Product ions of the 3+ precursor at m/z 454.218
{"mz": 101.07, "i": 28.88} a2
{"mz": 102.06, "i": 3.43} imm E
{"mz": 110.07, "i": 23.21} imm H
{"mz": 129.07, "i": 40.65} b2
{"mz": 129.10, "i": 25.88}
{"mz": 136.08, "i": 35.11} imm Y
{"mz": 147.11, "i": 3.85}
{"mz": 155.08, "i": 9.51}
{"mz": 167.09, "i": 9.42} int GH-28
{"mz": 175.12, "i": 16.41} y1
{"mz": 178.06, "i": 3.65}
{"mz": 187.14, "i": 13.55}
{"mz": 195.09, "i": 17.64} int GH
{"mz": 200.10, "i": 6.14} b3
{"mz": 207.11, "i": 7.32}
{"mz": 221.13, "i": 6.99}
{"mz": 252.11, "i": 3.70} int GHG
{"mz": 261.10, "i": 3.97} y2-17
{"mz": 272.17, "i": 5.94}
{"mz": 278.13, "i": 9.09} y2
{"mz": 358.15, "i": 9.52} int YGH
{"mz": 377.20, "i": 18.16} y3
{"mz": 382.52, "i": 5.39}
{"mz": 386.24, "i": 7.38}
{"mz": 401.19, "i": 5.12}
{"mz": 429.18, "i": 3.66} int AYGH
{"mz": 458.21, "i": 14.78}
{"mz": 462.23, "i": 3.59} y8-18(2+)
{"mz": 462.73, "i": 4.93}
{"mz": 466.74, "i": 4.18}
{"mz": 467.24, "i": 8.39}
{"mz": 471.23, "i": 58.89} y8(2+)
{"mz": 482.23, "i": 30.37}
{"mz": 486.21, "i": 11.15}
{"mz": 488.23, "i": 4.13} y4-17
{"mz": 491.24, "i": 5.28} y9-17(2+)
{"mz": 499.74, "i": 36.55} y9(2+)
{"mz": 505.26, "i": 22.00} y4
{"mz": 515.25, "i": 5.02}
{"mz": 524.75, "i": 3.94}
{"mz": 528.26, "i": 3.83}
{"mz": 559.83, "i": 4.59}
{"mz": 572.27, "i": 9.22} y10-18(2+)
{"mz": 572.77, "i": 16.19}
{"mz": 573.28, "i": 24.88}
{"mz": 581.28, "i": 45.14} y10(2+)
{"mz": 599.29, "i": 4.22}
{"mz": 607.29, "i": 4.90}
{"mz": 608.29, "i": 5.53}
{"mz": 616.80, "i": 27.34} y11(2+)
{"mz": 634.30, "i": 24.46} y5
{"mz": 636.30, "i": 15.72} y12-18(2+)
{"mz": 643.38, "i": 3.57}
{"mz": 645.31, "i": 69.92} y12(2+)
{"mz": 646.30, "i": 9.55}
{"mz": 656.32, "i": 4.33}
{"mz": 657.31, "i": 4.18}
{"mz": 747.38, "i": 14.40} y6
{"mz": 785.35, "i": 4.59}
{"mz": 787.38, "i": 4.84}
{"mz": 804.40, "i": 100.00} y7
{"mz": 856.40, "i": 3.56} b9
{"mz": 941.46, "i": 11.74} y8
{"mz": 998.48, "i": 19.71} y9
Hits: {"AGAYGHGLEQVCR": "secure"}
Modified residues: none; Monoisotopic mass: 1359.6354 Da; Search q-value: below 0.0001; Protein: Alanine racemase (Amuc_2011, B2UP50); Protein positions: 40-52; Neutral mass: 1359.632 Da; Residues the ladder does not order: none

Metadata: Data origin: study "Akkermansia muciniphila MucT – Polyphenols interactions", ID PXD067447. The sample originates from Akkermansia muciniphila ATCC BAA-835. The proteins had been digested by trypsin. The instrument in this experiment was Orbitrap Exploris 480; ions were fragmented by HCD.